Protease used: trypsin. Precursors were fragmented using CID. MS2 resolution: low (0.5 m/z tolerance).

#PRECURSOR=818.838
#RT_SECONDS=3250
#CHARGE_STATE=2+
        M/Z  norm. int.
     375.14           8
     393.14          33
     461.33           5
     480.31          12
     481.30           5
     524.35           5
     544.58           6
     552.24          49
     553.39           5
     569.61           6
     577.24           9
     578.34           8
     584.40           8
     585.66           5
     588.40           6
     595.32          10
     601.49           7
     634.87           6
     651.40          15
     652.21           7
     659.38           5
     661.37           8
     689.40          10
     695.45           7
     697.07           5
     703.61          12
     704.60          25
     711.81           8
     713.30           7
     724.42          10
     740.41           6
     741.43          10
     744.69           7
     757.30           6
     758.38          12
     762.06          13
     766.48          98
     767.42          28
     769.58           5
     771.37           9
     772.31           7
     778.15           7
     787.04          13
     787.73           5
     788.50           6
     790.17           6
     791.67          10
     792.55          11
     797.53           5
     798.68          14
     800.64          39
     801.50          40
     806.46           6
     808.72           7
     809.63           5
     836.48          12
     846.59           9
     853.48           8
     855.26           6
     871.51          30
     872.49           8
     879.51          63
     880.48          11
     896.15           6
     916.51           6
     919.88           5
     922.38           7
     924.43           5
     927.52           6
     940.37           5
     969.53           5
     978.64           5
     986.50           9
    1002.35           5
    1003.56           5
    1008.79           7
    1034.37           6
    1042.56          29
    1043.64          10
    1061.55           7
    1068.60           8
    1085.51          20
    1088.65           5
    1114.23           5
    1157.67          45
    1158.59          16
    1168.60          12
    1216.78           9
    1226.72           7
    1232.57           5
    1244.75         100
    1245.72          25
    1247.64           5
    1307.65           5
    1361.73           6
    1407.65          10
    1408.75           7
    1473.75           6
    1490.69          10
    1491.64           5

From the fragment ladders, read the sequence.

Precursor m/z = 818.838, charge = 2+, neutral mass = 1635.661 Da.

The y ions, taken from the C-terminus, build up from water plus a proton (19.018):
y? 552.24: +533.22 = a stretch that the mass alone does not identify
y? 651.40: +99.16 = V
y? 766.48: +115.08 = D
y? 879.51: +113.03 = L/I
y? 1042.56: +163.05 = Y
y? 1157.67: +115.11 = D
y? 1244.75: +87.08 = S
y? 1407.65: +162.90 = Y
Going from the last y ion to the whole peptide (MH+): 229.02 = possibly D + N, or K/Q + T (order not shown)

For the b series, read from the N-terminus and start from a proton (1.007):
b? 393.14: +392.13 = a stretch that the mass alone does not identify
b? 480.31: +87.17 = S
b? 595.32: +115.01 = D
b? 758.38: +163.06 = Y
b? 871.51: +113.13 = L/I
b? 986.50: +114.99 = D
b? 1085.51: +99.01 = V
b? 1232.57: +147.06 = perhaps F, or M(+15.99)
b? 1361.73: +129.16 = E
b? 1490.69: +128.96 = E
Spacing between the final b ion and MH+ minus water: 127.97 = K/Q

Sequence with mass gaps: [229.02 Da]YSDYLDV[147.06 Da]EE(K/Q). Read L as L or I.

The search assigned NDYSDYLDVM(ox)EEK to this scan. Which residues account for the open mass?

ND accounts for the 229.02 gap (calc. 229.070).
M(ox) accounts for the 147.06 gap (calc. 147.035).
Whole peptide: calculated 1635.661 Da, measured 1635.661.

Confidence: 0.99
Fragment annotation:
375.14	b3-H2O
393.14	b3
480.31	b4
481.30	b4 iso1
552.24	y4
553.39	y4 iso1
577.24	b5-H2O
595.32	b5
651.40	y5
652.21	y5 iso1
704.60	y11++
740.41	b6-H2O
741.43	b6-NH3
758.38	b6
762.06	y12++
766.48	y6
767.42	y6 iso1
853.48	b7-H2O
871.51	b7
872.49	b7 iso1
879.51	y7
880.48	y7 iso1
969.53	b8-NH3
986.50	b8
1042.56	y8
1043.64	y8 iso1
1068.60	b9-NH3
1085.51	b9
1157.67	y9
1158.59	y9 iso1
1226.72	y10-H2O
1232.57	b10
1244.75	y10
1245.72	y10 iso1
1361.73	b11
1407.65	y11
1408.75	y11 iso1
1490.69	b12
1491.64	b12 iso1